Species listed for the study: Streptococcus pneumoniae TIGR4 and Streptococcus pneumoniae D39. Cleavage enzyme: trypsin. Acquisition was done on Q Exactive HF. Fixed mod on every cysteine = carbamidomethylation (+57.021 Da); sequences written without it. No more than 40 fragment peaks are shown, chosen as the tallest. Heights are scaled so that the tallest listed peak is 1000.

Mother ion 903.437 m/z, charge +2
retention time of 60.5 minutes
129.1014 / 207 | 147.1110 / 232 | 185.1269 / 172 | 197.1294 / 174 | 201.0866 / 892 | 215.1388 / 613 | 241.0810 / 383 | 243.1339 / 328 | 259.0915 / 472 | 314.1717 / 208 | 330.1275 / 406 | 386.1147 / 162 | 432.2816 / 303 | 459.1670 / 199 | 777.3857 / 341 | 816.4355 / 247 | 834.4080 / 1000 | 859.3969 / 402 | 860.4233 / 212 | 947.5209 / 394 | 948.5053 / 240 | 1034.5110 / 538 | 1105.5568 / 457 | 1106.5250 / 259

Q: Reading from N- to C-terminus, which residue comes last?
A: K, that is, lysine.

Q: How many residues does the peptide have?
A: It contains 17 residues.

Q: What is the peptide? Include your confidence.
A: EIAEEEASLGSEEATLK, confident, 99%

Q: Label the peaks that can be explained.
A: 129.1014 -> y1-H2O | 147.1110 -> y1 | 185.1269 -> int(IA) | 201.0866 -> int(AE) | 215.1388 -> a2 | 241.0810 -> int(EE-H2O) | 243.1339 -> b2 | 259.0915 -> int(EE) | 314.1717 -> b3 | 330.1275 -> int(AEE) | 432.2816 -> y4 | 459.1670 -> int(AEEE) | 777.3857 -> y7 | 834.4080 -> y8 | 947.5209 -> y9 | 1034.5110 -> y10 | 1105.5568 -> y11

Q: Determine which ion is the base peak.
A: mz=834.4080; ion=y8; description=the last 8 residues (GSEEATLK), charge 1+